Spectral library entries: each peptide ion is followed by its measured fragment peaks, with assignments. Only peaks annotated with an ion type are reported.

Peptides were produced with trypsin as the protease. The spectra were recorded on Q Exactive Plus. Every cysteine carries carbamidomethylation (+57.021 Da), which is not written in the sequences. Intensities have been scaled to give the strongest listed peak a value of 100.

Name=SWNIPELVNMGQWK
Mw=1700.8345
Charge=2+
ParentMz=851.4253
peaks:
129.101[3] y1-H2O+, 147.112[3] y1+, 159.091[3] immonium W, 199.107[1] internal PE-CO, 200.139[13] internal NI-CO, 227.101[5] internal PE, 228.133[1] internal NI, 246.123[17] a2+,
274.118[55] b2+, 301.128[4] internal WN, 333.189[3] y2+, 340.185[7] internal IPE, 360.165[10] a3+, 388.160[41] b3+, 431.170[1] internal NMGQ, 439.253[4] internal PELV,
461.249[1] y3+, 473.250[6] a4+, 501.244[7] b4+, 518.270[10] y4+, 553.296[1] internal PELVN, 601.303[1] y10++, 649.312[7] y5+, 684.335[4] internal PELVNM,
746.329[3] y6-NH3+, 763.351[16] y6+, 862.419[9] y7+, 975.509[6] y8+, 1104.554[3] y9+, 1184.566[6] b10+, 1201.599[100] y10+, 1314.686[4] y11+,
1428.727[4] y12+
//
Reliability: 0.99

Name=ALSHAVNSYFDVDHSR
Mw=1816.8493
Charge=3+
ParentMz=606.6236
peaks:
136.076[100] immonium Y, 157.134[21] a2+, 175.119[8] y1+, 185.128[6] b2+, 209.102[7] internal HA, 225.097[19] internal SH, 262.150[9] y2+, 296.134[7] internal SHA,
399.210[75] y3+, 438.208[7] y7++, 452.260[7] a5+, 480.254[17] b5+, 497.215[6] y4-NH3+, 514.235[43] y4+, 579.322[21] b6+, 596.285[6] y5-NH3+,
613.303[45] y5+, 693.366[18] b7+, 728.331[75] y6+, 762.393[28] b8-H2O+, 780.394[37] b8+, 875.402[88] y7+, 925.442[9] b9-H2O+, 943.452[8] b9+,
1038.468[7] y8+
//
Reliability: 0.99